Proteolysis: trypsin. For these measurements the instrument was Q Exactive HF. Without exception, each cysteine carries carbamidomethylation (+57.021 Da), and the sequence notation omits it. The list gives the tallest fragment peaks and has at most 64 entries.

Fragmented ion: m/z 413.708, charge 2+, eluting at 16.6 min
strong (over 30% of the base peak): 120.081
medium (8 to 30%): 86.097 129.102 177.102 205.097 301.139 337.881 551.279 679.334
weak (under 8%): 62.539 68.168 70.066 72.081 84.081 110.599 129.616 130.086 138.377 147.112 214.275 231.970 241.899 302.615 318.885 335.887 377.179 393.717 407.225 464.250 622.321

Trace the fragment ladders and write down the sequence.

Since the precursor at m/z 413.708 has charge 2+, its neutral mass is 825.401 Da.

y series | from C-terminus | start H2O + H+ (19.018):
y1 147.112: +128.094 = K
y3 407.225: +260.113 = a gap that fits L/I + M(+15.99), or P + Y (order open)
y4 464.250: +57.025 = G
y5 551.279: +87.029 = S
y6 622.321: +71.042 = A
y7 679.334: +57.013 = G
Subtracting the last y ion from MH+: 147.07 = F

Sequence with mass gaps: FGASG<gap 260.113>K.

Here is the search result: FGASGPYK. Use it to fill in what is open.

PY accounts for the 260.113 gap (calc. 260.116).
The peptide's calculated mass is 825.402 Da.

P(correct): 0.99
Ion assignments: 120.081: Imm-F; 205.097: b2; 679.334: y7; 551.279: y5; 129.102: y1-H2O; 177.102: a2; 407.225: y3; 84.081: Imm-K-NH3; 622.321: y6; 464.250: y4; 70.066: Imm-P; 130.086: y1-NH3; 147.112: y1